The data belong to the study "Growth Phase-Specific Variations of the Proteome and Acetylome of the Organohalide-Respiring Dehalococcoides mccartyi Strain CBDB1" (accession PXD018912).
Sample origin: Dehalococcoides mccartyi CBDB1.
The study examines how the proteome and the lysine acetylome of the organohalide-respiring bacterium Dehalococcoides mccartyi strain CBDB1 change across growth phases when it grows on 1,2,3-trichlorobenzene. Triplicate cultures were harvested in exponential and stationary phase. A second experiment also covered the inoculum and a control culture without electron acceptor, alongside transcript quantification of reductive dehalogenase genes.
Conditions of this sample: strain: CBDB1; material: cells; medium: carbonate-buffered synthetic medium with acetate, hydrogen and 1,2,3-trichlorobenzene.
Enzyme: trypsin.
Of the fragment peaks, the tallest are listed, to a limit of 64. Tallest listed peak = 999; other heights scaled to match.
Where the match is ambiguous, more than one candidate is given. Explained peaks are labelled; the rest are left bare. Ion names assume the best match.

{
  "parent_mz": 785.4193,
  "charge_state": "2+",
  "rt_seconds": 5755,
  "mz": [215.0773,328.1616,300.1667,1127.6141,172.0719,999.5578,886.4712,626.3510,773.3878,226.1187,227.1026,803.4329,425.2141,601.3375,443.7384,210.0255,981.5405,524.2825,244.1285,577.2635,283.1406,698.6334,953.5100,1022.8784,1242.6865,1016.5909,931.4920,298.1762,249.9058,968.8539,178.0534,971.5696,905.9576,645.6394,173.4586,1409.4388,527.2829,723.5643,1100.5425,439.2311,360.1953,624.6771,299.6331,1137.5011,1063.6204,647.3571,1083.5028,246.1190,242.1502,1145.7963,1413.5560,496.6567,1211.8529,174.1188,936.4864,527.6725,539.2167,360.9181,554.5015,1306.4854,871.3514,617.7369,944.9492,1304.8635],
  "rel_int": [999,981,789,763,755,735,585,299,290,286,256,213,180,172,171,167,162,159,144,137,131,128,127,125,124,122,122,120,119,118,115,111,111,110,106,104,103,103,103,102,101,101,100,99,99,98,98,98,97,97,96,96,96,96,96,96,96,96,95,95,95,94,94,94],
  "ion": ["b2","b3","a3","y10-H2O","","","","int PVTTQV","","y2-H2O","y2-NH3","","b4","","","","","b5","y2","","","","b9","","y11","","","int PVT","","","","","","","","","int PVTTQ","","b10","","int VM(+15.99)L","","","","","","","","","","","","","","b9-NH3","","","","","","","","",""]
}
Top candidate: (+43.01)-GNLPVTTQVM(+15.99)LLQP, 90%
PTMs: carbamylation on the N-terminus and oxidation on M10
Molecular formula: C68H116N18O22S
Theoretical neutral mass: 1568.8232 Da
Cleavages seen: 7 of 13
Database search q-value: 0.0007
Measured neutral mass: 1568.824 Da
Residues whose order the peaks leave open: G1-N2, T6-V9, Q13-P14